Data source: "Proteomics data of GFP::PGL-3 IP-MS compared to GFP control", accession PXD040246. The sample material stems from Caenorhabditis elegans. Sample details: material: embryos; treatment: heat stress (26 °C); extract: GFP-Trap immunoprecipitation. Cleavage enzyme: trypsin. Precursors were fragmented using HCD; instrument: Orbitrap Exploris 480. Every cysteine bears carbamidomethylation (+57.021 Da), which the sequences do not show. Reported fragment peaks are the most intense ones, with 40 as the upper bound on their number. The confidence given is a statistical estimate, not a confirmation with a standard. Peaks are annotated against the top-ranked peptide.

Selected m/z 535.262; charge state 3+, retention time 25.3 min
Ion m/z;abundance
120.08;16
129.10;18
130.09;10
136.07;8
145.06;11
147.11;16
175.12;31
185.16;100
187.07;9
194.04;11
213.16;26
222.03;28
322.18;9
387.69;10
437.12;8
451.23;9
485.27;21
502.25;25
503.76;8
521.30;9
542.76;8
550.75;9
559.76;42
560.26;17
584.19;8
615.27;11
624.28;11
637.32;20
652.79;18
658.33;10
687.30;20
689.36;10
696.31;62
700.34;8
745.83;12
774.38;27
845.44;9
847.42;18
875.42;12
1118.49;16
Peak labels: y1 +R = 175.12, y3 +FE = 451.23, y5 +SV = 637.32, y6 +H = 774.38, y6++ = 387.69, y7 +T = 875.42, y9++ +GA = 502.25, y10 +N[Deamidated] = 1118.49, y10++ = 559.76, y11++ +E = 624.28, y12++ +G = 652.79, y13++ +S = 696.31, y14++ +V = 745.83, b2 +LV = 213.16, y10-H2O++ = 550.75, y11-H2O++ = 615.27, y13-H2O++ = 687.30, a2 = 185.16, int SG = 145.06, int GE = 187.07, immonium F = 120.08
Putative peptide: LVSGEN[Deamidated]GATHSVFER
Assignment confidence: 98%
Modifications: deamidation on N6 | Share of listed intensity explained: 68% | Bonds covered: 11 of 14 | Residues whose order the peaks leave open: G7-A8, S11-V12, F13-E14